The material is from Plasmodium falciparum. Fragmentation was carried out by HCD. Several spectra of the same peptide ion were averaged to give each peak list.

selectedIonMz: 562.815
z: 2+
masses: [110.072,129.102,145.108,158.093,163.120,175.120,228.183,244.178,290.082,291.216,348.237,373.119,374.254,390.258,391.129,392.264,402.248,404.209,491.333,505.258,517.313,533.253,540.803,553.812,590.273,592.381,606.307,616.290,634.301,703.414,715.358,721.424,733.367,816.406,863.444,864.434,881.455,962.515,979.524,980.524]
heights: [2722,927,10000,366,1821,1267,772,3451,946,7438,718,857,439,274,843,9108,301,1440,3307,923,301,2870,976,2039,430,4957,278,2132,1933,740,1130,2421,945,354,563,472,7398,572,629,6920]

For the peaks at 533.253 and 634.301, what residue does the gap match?
Spacing 101.048 -> threonine (T), residue mass 101.048.

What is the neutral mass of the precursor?
1123.615 Da. Working: subtract the proton mass 1.00728 from the m/z, then multiply by 2.

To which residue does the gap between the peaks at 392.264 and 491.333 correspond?
The spacing of 99.069 matches valine (V), whose residue mass is 99.068.

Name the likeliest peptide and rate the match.
[+144.1021]-VC[+57.0215]ETVTK[+144.1021]
Probability: 99%
Could also be: none found

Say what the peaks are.
145.108 tag ion, 392.264 y2, 291.216 y1, 881.455 y6, 592.381 y4, 244.178 b1, 491.333 y3, 533.253 b3, 721.424 y5, 616.290 b4-H2O, 553.812 precursor-H2O++, 634.301 b4, 404.209 b2, 715.358 b5-H2O, 290.082 C[+57.0215]E internal, 733.367 b5, 505.258 a3, 373.119 C[+57.0215]ET-H2O internal, 391.129 C[+57.0215]ET internal, 703.414 y5-H2O, 863.444 y6-H2O, 864.434 y6-NH3, 374.254 y2-H2O, 816.406 b6-H2O, 606.307 a4

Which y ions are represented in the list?
y1, y2, y3, y4, y5 and y6.

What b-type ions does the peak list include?
b1, b2, b3, b4 and b5.

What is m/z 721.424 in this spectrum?
The m/z 721.424 peak is y5, meaning the last 5 residues (ETVTK), charge 1+.